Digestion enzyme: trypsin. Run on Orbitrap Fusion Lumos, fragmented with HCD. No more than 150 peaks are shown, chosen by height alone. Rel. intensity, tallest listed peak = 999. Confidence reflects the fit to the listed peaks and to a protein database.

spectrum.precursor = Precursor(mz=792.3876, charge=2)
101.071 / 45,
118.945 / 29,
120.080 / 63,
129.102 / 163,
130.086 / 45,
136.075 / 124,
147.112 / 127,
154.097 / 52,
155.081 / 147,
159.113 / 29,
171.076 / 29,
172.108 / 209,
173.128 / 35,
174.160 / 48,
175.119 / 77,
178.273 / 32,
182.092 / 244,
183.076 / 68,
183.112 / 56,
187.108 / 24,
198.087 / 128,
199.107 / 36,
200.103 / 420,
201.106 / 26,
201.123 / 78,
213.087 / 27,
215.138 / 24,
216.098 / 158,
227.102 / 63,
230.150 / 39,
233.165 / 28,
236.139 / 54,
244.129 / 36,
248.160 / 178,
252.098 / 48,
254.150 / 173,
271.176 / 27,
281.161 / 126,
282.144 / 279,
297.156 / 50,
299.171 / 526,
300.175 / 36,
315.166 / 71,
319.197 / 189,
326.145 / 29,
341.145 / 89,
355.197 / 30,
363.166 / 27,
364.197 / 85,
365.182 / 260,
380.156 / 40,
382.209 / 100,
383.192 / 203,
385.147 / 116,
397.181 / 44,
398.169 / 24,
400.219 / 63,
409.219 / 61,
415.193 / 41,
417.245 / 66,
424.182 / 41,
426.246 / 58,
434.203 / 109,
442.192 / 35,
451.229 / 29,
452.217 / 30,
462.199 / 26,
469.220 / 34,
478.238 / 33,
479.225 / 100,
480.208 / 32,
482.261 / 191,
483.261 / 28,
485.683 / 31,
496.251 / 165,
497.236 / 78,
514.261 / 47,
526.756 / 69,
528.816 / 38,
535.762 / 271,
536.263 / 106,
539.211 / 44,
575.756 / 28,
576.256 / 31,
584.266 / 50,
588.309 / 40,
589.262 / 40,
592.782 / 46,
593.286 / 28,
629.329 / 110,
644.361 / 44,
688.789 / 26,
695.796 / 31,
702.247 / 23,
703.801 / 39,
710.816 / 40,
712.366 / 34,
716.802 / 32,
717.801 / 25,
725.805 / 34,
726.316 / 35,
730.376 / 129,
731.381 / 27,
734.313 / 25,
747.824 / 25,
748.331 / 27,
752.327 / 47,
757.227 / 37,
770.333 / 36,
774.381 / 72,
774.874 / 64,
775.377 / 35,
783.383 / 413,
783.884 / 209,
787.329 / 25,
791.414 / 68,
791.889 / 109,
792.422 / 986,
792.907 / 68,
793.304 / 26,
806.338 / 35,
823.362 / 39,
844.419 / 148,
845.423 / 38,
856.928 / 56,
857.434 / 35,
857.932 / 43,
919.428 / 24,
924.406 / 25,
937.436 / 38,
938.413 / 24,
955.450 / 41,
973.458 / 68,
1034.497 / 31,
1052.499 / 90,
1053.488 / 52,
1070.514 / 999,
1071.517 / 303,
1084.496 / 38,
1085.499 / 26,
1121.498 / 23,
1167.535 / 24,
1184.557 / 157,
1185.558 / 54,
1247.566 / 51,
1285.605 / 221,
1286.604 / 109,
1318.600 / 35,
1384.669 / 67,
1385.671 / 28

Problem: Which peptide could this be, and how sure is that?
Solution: QAVTNPENTFYATK 99%

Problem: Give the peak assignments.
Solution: y9+ at 1070.514 | b3+ at 299.171 | b2+ at 200.103 | parent-H2O++ at 783.383 | y9+ isotope at 1071.517 | b3-NH3+ at 282.144 | y9++ at 535.762 | b2-H2O+ at 182.092 | y11+ at 1285.605 | parent-H2O++ isotope at 783.884 | a2+ at 172.108 | b4-NH3+ at 383.192 | y4+ at 482.261 | y3+ at 319.197 | y2+ at 248.160 | b5-H2O+ at 496.251 | y1-H2O+ at 129.102 | internal-TN at 216.098 | y10+ at 1184.557 | y7+ at 844.419 | y6+ at 730.376 | internal-TN-H2O at 198.087 | y1+ at 147.112 | b3-H2O+ at 281.161 | imm. Y at 136.075 | y5+ at 629.329 | y11+ isotope at 1286.604 | y9++ isotope at 536.263 | b4-H2O+ at 382.209 | y9-H2O+ at 1052.499 | internal-NPE at 341.145 | internal-VT at 201.123 | b5-NH3+ at 497.236 | internal-VTN at 315.166 | y9-H2O++ at 526.756 | y8+ at 973.458 | b2-NH3+ at 183.076 | y12+ at 1384.669 | b4+ at 400.219 | internal-PE at 227.102 | imm. F at 120.080 | internal-VT-H2O at 183.112 | y10+ isotope at 1185.558 | y9-NH3+ at 1053.488 | b11-H2O+ at 1247.566 | internal-VTN-H2O at 297.156 | y10-NH3++ at 584.266 | internal-PENTFY at 752.327 | b5+ at 514.261 | y10++ at 592.782 | a1+ at 101.071 | y1-NH3+ at 130.086 | b9+ at 955.450 | internal-PENTF at 589.262 | y2-H2O+ at 230.150 | b10-H2O+ at 1084.496 | b9-H2O+ at 937.436 | y7+ isotope at 845.423 | internal-PE-CO at 199.107 | b3+ isotope at 300.175 | b12-H2O+ at 1318.600 | internal-TNPE at 442.192 | internal-VT-CO at 173.128 | y6-H2O+ at 712.366 | y12+ isotope at 1385.671 | y10++ isotope at 593.286 | y4+ isotope at 483.261 | internal-NTF at 363.166 | y6+ isotope at 731.381 | a3+ at 271.176 | b10-H2O+ isotope at 1085.499 | b2+ isotope at 201.106 | b9-NH3+ at 938.413 | y10-NH3+ at 1167.535

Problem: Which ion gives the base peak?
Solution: The m/z 1070.514 peak is y9+, meaning the last 9 residues (PENTFYATK), charge 1+.

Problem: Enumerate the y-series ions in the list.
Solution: y1, y2, y3, y4, y5, y6, y7, y8, y9, y10, y11 and y12.

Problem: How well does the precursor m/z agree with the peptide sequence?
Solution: Calculated m/z 792.3886 implies an error of -1.3 ppm.

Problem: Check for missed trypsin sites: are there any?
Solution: No, none.